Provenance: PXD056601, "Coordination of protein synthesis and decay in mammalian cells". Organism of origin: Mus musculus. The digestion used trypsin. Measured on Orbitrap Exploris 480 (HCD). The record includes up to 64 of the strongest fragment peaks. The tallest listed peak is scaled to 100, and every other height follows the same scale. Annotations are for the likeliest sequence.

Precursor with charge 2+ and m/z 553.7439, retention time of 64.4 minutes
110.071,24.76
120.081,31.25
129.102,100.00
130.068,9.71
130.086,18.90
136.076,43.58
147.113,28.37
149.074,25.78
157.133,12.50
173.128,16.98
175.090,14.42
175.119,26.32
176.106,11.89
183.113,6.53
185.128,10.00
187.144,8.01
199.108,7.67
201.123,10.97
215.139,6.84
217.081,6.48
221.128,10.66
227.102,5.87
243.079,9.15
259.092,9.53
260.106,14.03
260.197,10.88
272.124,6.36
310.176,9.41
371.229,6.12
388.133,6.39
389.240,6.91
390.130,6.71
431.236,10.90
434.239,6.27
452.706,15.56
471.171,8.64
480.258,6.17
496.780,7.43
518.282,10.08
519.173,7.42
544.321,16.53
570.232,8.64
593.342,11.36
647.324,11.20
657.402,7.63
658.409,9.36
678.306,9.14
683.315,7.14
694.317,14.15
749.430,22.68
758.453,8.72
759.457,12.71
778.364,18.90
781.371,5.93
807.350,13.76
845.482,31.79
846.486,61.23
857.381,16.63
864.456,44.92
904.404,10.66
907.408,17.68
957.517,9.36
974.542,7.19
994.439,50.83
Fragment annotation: 129.102 -> y1-H2O, 130.086 -> y1-NH3, 147.113 -> y1, 175.090 -> a2, 434.239 -> y3, 452.706 -> y7++, 678.306 -> y5, 807.350 -> y6, 904.404 -> y7
Best candidate: MAPEEDWTK
Assignment confidence: 90%
Precursor error: -1.6 ppm
Share of listed intensity explained: 21%
Backbone bonds with an ion: 5 of 8
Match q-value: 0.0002
Source protein: GDP-fucose protein O-fucosyltransferase 2 (Pofut2, Q8VHI3)
Order not fixed by the main ion series: M1-A2, E5-D6, W7-T8
Likely co-fragmented peptide: ISEMEEELK (2+, m/z 554.26): 201.123 -> b2, 260.197 -> y2, 389.240 -> y3, 518.282 -> y4, 647.324 -> y5, 778.364 -> y6, 907.408 -> y7, 994.439 -> y8